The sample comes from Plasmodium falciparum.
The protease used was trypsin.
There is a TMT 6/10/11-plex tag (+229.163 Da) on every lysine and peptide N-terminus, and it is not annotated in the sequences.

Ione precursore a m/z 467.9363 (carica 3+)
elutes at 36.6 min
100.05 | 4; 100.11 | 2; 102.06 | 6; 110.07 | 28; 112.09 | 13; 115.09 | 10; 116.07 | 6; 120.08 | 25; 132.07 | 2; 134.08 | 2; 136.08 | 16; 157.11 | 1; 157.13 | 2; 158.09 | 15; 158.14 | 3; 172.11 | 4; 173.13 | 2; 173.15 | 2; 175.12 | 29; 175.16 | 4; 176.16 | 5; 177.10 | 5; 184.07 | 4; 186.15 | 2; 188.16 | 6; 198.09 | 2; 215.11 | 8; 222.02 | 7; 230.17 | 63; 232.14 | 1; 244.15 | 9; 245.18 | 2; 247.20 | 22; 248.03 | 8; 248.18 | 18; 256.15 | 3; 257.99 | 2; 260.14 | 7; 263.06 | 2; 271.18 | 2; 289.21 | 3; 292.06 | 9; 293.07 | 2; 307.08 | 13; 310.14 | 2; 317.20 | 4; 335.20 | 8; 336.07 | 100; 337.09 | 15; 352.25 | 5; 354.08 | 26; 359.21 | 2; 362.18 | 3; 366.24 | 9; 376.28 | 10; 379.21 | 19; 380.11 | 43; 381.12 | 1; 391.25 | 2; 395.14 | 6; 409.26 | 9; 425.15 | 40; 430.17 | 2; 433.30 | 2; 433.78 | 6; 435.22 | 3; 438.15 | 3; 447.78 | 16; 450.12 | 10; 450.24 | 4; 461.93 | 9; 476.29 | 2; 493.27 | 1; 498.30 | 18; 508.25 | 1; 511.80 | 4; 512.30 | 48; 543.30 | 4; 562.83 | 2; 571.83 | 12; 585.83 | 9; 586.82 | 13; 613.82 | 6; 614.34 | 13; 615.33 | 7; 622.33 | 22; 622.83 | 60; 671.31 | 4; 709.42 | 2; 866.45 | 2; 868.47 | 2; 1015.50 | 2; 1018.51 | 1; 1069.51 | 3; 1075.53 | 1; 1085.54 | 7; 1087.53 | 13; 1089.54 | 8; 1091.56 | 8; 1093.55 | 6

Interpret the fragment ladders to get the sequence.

The neutral mass is 1400.787 Da for the 3+ precursor at m/z 467.9363.

y series, reading in from the C-terminus, initial value water plus a proton (19.018):
y1 175.12: +156.10 = R
y2 232.14: +57.02 = G
y3 379.21: +147.07 = F
y4 508.25: +129.04 = perhaps E
y5 671.31: +163.06 = Y
Interval from the last y ion to the full peptide (MH+): 730.48 = an unresolved gap

That gives <730.48>Y<129.04>FGR; these steps do not settle the rest.

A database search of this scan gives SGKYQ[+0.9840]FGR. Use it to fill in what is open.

The gap of 730.48 is [+229.1629]-SGK[+229.1629], calculated 730.474.
The gap of 129.04 is Q[+0.9840], calculated 129.043.
Peptide mass: 1400.782 Da (calculated).

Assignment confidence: 0.99
Peak annotations:
175.12 → y1+ +R
232.14 → y2+ +G
379.21 → y3+ +F
508.25 → y4+ +Q[+0.9840]
671.31 → y5+ +Y
543.30 → y7++ +GK
317.20 → b1+ +S
366.24 → b3++ +GK
447.78 → b4++ +Y
512.30 → b5++ +Q[+0.9840]
585.83 → b6++ +F
614.34 → b7++ +G
157.11 → y1-H2O+
158.09 → y1-NH3+
215.11 → y2-NH3+
362.18 → y3-NH3+
289.21 → a1+
461.93 → precursor-H2O+++
112.09 → R-NH3 immonium
120.08 → F immonium
136.08 → Y immonium
230.17 → intact tag